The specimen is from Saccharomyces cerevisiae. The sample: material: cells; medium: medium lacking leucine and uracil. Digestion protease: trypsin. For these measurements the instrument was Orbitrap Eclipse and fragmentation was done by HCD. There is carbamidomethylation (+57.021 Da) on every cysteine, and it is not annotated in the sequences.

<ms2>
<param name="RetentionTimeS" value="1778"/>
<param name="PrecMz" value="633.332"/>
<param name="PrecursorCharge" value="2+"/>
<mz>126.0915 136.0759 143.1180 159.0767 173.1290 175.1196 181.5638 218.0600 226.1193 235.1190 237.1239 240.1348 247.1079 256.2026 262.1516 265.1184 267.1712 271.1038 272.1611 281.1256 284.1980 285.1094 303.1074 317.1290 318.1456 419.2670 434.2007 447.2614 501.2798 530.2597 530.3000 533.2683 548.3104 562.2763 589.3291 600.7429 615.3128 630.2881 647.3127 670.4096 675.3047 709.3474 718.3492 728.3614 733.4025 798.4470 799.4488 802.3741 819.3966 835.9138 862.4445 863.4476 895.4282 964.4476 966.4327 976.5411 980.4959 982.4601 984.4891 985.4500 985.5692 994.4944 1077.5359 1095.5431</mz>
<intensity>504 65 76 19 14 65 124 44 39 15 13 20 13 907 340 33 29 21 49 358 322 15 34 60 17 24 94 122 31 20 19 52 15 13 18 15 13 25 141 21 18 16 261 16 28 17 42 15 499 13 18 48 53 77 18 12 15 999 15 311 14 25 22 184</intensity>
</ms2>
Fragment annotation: 982.4601 y9, 256.2026 a2, 126.0915 imm(K(ac)-NH3), 819.3966 y8, 262.1516 y2, 284.1980 b2, 718.3492 y7, 1095.5431 y10, 647.3127 y6, 447.2614 b3, 434.2007 y4, 964.4476 y9-H2O, 143.1180 a1, 175.1196 y1, 136.0759 imm(Y), 533.2683 y5, 265.1184 int YT, 267.1712 b2-NH3, 630.2881 y6-NH3, 419.2670 a3, 1077.5359 y10-H2O, 530.3000 b4-H2O, 548.3104 b4, 802.3741 y8-NH3, 247.1079 int YT-H2O, 237.1239 int YT-CO
Peptide matches:
#1 K[+42.0106]LYTANVGDSR, 99%
Mods: acetylation on K1; Monoisotopic mass: 1264.6412 Da; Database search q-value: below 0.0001; Protein's organism: Saccharomyces cerevisiae; Observed mass: 1264.649 Da